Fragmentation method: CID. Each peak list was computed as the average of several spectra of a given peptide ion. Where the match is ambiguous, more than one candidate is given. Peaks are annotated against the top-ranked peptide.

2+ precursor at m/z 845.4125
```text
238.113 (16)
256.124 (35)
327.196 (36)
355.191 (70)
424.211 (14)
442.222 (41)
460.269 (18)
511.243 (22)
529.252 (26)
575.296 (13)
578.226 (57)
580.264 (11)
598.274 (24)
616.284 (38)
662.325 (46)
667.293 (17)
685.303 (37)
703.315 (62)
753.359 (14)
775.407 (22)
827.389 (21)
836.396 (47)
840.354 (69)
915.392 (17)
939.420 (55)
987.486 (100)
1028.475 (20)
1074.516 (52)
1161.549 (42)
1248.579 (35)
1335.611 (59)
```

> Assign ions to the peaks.
460.269 is y4, 575.296 is y5, 662.325 is y6, 775.407 is y7, 987.486 is y9, 1074.516 is y10, 1161.549 is y11, 1248.579 is y12, 1335.611 is y13, 753.359 is y15++, 256.124 is b3, 355.191 is b4, 442.222 is b5, 529.252 is b6, 616.284 is b7, 703.315 is b8, 915.392 is b10, 1028.475 is b11, 238.113 is b3-H2O, 424.211 is b5-H2O, 511.243 is b6-H2O, 598.274 is b7-H2O, 685.303 is b8-H2O, 327.196 is a4, 836.396 is p-H2O++

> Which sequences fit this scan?
PSAVSSSSPDISDELAK (confident, 99%)

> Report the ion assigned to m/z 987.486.
For m/z 987.486, the assignment is y9: the last 9 residues (PDISDELAK), charge 1+.